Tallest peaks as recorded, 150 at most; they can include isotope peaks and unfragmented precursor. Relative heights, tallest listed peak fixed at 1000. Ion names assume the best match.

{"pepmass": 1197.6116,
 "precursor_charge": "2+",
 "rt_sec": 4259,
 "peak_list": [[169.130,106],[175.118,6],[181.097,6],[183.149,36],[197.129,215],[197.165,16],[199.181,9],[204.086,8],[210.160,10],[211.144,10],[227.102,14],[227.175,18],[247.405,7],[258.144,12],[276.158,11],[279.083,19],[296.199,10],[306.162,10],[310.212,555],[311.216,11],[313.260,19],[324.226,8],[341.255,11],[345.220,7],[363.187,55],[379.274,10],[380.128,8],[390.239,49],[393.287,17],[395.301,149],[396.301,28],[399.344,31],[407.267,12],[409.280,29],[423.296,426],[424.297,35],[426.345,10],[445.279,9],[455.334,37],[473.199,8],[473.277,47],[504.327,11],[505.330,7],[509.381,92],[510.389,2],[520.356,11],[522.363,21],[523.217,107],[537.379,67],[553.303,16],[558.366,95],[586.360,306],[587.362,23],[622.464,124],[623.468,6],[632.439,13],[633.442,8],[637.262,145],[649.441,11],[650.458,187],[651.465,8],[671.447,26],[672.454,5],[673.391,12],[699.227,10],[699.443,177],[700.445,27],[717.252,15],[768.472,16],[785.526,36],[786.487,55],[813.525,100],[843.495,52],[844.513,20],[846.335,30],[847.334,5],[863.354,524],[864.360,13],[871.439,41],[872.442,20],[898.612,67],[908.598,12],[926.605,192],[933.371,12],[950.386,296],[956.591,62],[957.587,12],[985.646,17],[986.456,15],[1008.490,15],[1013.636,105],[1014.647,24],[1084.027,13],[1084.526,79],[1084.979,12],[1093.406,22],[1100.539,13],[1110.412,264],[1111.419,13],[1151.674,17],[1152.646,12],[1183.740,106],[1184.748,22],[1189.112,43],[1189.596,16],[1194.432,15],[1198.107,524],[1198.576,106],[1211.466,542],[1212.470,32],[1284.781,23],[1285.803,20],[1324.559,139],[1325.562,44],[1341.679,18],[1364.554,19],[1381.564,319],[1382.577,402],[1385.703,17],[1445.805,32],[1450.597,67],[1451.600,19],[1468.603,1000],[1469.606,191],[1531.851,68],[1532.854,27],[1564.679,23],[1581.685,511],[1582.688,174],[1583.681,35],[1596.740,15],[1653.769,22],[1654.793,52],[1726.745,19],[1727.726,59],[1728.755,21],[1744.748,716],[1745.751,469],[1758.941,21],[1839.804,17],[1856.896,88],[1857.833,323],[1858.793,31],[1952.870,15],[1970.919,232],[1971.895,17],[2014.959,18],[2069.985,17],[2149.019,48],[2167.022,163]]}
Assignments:
* 197.13 = internal VP
* 199.18 = internal LI-28
* 210.16 = b2-18
* 211.14 = b2-17
* 227.10 = internal PE
* 227.18 = internal LI
* 258.14 = y2-18
* 276.16 = y2
* 296.20 = internal VPV
* 310.21 = internal PVL
* 311.22 = internal PVL isotope
* 363.19 = y3
* 390.24 = internal LIY
* 407.27 = b4-17
* 409.28 = internal VPVL
* 423.30 = internal PVLI
* 424.30 = internal PVLI isotope
* 509.38 = a5
* 523.22 = y4
* 537.38 = b5
* 586.36 = internal PVLIY
* 587.36 = internal PVLIY isotope
* 622.46 = a6
* 623.47 = a6 isotope
* 637.26 = y5
* 650.46 = b6
* 651.47 = b6 isotope
* 699.44 = internal PVLIYL
* 700.45 = internal PVLIYL isotope
* 717.25 = internal PENC[Carbamidomethyl]SE
* 785.53 = a7
* 813.53 = b7
* 846.34 = y7-17
* 847.33 = y7-17 isotope
* 863.35 = y7
* 864.36 = y7 isotope
* 898.61 = a8
* 908.60 = b8-18
* 926.61 = b8
* 950.39 = y8
* 985.65 = a9
* 1013.64 = b9
* 1014.65 = b9 isotope
* 1084.03 = y19(2+)
* 1110.41 = y9
* 1111.42 = y9 isotope
* 1183.74 = b11
* 1184.75 = b11 isotope
* 1194.43 = y10-17
* 1211.47 = y10
* 1212.47 = y10 isotope
* 1284.78 = b12
* 1324.56 = y11
* 1325.56 = y11 isotope
* 1364.55 = y12-17
* 1381.56 = y12
* 1382.58 = y12 isotope
* 1450.60 = y13-18
* 1451.60 = y13-18 isotope
* 1468.60 = y13
* 1469.61 = y13 isotope
* 1531.85 = b14
* 1532.85 = b14 isotope
* 1581.69 = y14
* 1582.69 = y14 isotope
* 1583.68 = y14 2nd isotope
* 1726.75 = y15-18
* 1727.73 = y15-17
* 1744.75 = y15
* 1745.75 = y15 isotope
* 1857.83 = y16
* 1970.92 = y17
* 2069.99 = y18
* 2149.02 = y19-18
* 2167.02 = y19
Peptide: KVPVLIYLSGLTC[Carbamidomethyl]SPENC[Carbamidomethyl]SEK
ID confidence: 0.99
Formula: C104H172N26O34S2
Mass error: +4.8 ppm
Matched intensity: 81%
Bonds covered: 17 of 20
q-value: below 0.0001
Source protein: S-formylglutathione hydrolase (SMACR_02251, A0A8S8ZJR2)
Protein positions: 147-167
Taxon: Sordaria macrospora
Precursor neutral mass: 2393.209 Da

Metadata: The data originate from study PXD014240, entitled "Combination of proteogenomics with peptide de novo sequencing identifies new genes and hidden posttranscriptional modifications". The biological material was derived from Sordaria macrospora. Experimental condition: strain: R19027 (wild type); genotype: wild type; genome: PRJNA391581; material: mycelium; time: 7 days; medium: BMM liquid medium; method: trypsin digestion, pH 8. The peptides come from proteins digested with trypsin.